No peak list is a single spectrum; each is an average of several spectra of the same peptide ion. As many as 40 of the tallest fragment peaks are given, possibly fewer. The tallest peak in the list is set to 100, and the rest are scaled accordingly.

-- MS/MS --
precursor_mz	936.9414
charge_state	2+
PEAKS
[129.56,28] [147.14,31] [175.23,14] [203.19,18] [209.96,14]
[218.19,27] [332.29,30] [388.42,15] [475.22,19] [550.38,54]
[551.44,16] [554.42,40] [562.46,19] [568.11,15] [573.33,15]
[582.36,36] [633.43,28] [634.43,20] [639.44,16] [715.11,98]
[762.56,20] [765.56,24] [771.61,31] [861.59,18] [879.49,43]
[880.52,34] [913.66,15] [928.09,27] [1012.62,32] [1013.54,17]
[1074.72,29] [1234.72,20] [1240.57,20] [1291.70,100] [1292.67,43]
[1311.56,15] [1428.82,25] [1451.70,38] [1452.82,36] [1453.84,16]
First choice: SDEIHGC[+57.0215]GGVVEASSGLAK (secure)
Mods: carbamidomethylation on C7; Elemental formula: C76H125N23O30S; Monoisotopic mass: 1871.8683 Da; Matched intensity: 68%
Interpreted peaks:
147.14	y1+
175.23	a2+
203.19	b2+
218.19	y2+
332.29	b3+
388.42	y4+
475.22	y5+
554.42	a5+
562.46	y6+
582.36	b5+
633.43	y7+
639.44	b6+
715.11	y15++
762.56	y8+
771.61	y16++
861.59	y9+
928.09	parent-H2O++
1012.62	b10+
1013.54	b10+ iso1
1074.72	y12+
1234.72	y13+
1240.57	b12+
1291.70	y14+
1292.67	y14+ iso1
1311.56	b13+
1428.82	y15+

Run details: Taxonomy: Zea mays. The technique used to fragment the peptides was HCD. MS2 resolution: low (0.5 m/z tolerance).